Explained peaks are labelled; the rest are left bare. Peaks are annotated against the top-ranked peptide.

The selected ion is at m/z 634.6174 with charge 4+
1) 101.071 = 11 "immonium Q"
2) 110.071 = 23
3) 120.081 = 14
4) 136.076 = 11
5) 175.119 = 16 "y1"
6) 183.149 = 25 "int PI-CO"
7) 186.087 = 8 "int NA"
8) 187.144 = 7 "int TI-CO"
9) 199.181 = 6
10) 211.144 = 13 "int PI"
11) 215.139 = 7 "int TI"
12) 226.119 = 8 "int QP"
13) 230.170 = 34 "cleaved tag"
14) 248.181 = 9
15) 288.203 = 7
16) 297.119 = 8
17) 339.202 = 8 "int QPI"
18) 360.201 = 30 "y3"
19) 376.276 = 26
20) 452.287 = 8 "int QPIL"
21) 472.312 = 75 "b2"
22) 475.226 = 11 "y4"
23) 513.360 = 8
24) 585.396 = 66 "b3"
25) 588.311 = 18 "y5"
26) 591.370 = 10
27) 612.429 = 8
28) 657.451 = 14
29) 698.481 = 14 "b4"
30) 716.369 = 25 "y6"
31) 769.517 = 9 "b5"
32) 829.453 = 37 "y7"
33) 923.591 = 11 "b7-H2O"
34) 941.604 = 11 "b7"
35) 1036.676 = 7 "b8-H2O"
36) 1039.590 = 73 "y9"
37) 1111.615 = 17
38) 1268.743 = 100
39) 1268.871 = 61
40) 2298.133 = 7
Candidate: NK(tmt)IIAATIENAQPILQIDNAR
Confidence in the match: very high, 99%
Alternatives: none
Formula: C108[13C]4H192N31[15N]O34
Precursor error: +0.9 ppm
Bonds covered: 12 of 20
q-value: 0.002
Protein: Keratin, type I cytoskeletal 16 (KRT16, P08779)
Location: 176-196
Species: Homo sapiens
Observed mass: 2534.440 Da
Order not fixed by the main ion series: N1-K2, A6-T7, I8-Q12, P13-I14, N19-A20

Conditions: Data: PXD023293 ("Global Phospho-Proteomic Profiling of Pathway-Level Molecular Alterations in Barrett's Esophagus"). Organism(s): Homo sapiens. Conditions of this sample: material: esophageal biopsy; multiplexed: Barrett's esophagus, paired adjacent normal and non-Barrett's control biopsies. The digest was prepared with trypsin. These spectra were measured on Q Exactive HF-X. Fragments with a clear isotope pattern were recalculated as singly charged ions.